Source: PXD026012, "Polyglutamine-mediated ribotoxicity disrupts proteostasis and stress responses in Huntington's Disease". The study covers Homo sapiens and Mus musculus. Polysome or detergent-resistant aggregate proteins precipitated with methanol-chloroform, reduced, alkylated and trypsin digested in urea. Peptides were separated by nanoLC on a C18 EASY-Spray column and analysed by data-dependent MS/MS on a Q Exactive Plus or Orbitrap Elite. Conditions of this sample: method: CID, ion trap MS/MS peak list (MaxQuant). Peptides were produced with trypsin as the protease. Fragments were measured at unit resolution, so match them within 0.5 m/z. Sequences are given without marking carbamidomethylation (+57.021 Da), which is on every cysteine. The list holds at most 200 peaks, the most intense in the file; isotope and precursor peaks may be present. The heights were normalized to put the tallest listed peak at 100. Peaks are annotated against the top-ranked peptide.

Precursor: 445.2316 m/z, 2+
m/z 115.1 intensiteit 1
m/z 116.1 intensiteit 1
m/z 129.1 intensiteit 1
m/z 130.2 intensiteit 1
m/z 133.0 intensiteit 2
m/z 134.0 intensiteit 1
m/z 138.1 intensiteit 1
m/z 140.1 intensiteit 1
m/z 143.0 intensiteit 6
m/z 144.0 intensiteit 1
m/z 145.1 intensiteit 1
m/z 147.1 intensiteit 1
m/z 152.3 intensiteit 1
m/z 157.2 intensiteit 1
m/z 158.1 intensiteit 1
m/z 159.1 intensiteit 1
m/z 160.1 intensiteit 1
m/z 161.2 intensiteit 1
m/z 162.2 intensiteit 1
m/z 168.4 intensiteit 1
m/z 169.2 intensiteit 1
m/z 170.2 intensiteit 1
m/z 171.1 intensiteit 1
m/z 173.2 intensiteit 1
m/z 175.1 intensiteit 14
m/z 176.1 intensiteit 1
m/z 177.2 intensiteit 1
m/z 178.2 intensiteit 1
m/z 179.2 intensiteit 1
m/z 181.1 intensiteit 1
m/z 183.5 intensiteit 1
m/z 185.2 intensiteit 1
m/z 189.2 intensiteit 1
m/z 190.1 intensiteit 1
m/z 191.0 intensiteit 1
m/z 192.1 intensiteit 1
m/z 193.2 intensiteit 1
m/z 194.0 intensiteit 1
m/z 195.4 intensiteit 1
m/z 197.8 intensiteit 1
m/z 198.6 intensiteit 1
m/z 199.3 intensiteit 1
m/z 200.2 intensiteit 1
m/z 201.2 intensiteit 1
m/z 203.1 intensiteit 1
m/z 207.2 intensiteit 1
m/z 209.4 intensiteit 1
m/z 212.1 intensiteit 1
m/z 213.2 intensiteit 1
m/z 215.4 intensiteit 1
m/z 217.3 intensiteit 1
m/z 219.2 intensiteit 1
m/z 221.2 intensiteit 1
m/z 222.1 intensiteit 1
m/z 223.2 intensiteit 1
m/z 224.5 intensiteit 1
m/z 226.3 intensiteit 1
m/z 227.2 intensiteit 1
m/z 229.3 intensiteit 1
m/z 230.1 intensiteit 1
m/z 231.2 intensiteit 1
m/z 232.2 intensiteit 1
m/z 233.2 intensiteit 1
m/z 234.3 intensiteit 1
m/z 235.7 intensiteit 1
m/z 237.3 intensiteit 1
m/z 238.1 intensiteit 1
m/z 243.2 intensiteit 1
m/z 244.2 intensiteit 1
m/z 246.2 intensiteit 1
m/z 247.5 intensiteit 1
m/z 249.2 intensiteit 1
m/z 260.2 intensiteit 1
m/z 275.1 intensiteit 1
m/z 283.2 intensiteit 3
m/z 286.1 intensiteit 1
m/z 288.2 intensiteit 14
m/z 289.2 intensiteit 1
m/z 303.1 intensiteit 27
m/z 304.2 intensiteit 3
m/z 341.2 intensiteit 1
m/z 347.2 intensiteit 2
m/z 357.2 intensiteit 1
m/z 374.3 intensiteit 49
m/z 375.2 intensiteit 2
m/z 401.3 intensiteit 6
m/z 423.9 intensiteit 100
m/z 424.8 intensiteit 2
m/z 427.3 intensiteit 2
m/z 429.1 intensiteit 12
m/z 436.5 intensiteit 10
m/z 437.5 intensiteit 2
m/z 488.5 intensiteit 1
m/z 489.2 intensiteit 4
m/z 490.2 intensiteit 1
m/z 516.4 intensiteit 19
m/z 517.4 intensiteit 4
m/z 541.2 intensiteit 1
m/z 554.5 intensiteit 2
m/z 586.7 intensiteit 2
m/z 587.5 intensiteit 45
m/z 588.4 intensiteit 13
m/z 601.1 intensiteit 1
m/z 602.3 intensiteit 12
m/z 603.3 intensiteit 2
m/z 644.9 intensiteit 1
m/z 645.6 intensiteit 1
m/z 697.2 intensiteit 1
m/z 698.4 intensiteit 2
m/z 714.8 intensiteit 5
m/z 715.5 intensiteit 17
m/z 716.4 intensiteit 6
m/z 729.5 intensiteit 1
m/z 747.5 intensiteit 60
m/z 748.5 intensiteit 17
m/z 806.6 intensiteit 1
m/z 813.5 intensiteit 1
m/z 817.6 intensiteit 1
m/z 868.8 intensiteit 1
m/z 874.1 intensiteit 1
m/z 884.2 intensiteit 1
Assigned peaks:
ion	m/z
y6	747.5
y6²⁺ or b3	374.3
y5	587.5
b2	303.1
y4	516.4
y6 isotope	748.5
b6	715.5
y1	175.1
y2	288.2
y5 isotope	588.4
b5	602.3
precursor-H2O²⁺	436.5
b1	143.0
y3	401.3
b6 isotope	716.4
b4	489.2
y4 isotope	517.4
b5 isotope	603.3
b4 isotope	490.2
Peptide: [+43.0058]-VCADLIR (confidence 90%)
PTMs: carbamylation on the N-terminus | Molecular formula: C36H64N12O12S | Theoretical neutral mass: 888.4487 Da | Precursor error: -0.1 ppm | Share of listed intensity explained: 67% | Species: Homo sapiens | Precursor neutral mass: 888.449 Da